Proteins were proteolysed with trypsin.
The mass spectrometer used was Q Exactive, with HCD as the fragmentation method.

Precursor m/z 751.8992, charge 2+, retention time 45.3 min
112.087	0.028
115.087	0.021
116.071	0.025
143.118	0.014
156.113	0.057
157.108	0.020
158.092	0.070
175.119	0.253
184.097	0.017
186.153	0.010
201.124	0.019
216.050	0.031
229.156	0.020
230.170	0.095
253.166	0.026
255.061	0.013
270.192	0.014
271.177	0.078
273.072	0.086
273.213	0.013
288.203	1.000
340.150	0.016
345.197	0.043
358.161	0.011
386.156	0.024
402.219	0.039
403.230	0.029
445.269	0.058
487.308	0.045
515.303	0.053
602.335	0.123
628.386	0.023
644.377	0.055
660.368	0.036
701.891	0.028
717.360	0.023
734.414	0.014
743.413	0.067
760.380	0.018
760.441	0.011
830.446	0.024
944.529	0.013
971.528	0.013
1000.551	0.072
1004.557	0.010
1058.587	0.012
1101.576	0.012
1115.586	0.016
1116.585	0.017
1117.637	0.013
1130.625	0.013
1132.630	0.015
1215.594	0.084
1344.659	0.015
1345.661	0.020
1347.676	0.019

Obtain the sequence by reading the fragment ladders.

Given a precursor m/z of 751.8992 and a charge of 2+, the neutral mass equals 1501.784 Da.

We read the y series from the C-terminus, starting from water plus a proton (19.018):
y1 175.119: +156.101 = R
y2 288.203: +113.084 = L/I
y3 403.230: +115.027 = D
y 760.380: +357.150 = an unread stretch
y 1101.576: +341.196 = an unread stretch
From the end of the y ladder to the whole peptide (MH+): 401.22 = a gap consistent with D + G, after taking off the terminal +229.16

b-ion ladder, read starting at the N-terminus, from a single proton (1.007):
b1 345.197: +344.190 = D with the terminal +229.16
b2 402.219: +57.022 = G
b3 515.303: +113.084 = L/I
b4 628.386: +113.083 = L/I
b5 743.413: +115.027 = D
b 971.528: +228.115 = a gap consistent with D + L/I, or E + V
b 1215.594: +244.066 = a gap consistent with D + E
The whole peptide (MH+ - H2O) lies 269.19 above the last b ion, matching a gap consistent with L/I + R

Joining the ladders at b 971.528 and y 403.230: 129.04 = E

Reading, N- to C-terminus: [TMT6plex]-DGLLD(228.115 Da)EDLR (unresolved stretches are given as masses). Each L may be isoleucine.

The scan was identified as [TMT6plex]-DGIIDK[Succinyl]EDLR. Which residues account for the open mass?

- K[Succinyl]: calculated 228.111, observed 228.115
Its calculated mass is 1501.783 Da, and the precursor gives 1501.784.

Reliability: 90%
Labelled peaks:
112.087	imm. R-17
157.108	y1-18
158.092	y1-17
175.119	y1
230.170	tag ion
270.192	y2-18
271.177	y2-17
288.203	y2
340.150	int K[Succinyl]E-18
345.197	b1
358.161	int K[Succinyl]E
402.219	b2
403.230	y3
487.308	a3
515.303	b3
628.386	b4
743.413	b5
760.380	y5
971.528	b6
1101.576	y8
1215.594	b8